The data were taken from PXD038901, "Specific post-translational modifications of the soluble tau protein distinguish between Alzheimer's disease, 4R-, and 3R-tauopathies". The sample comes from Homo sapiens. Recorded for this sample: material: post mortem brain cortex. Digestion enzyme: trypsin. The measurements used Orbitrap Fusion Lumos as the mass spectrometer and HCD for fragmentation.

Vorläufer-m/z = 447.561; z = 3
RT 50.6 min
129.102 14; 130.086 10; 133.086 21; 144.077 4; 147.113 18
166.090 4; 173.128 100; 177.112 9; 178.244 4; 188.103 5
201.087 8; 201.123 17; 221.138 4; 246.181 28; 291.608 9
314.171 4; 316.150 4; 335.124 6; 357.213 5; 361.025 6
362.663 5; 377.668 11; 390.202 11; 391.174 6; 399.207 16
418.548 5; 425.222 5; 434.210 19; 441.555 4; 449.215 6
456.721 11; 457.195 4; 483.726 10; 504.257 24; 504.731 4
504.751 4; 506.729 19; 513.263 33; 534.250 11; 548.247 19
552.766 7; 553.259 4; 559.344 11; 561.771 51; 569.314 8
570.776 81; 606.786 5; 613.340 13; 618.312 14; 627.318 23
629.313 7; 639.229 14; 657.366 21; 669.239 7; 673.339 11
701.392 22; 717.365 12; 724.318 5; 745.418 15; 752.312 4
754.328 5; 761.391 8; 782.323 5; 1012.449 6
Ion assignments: y1 147.113, y2 246.181, y5 559.344, y8^2+ 456.721, y9^2+ 513.263, y10^2+ 570.776, y11^2+ 627.318, y11^3+ 418.548, b2 201.123, b3 316.150, b6 669.239, b7 782.323, y1-H2O 129.102, y1-NH3 130.086, y3-H2O 357.213, y9-H2O^2+ 504.257, y9-NH3^2+ 504.751, y10-H2O^2+ 561.771, y11-H2O^2+ 618.312, a2 173.128, a7 754.328, precursor-H2O^3+ 441.555, internal-AE 201.087, internal-IAE 314.171
Suggested sequence: SLDLDSIIAEVK with a potassium ion in place of a proton (+37.956 Da) (unlocalised) (confidence 0.90)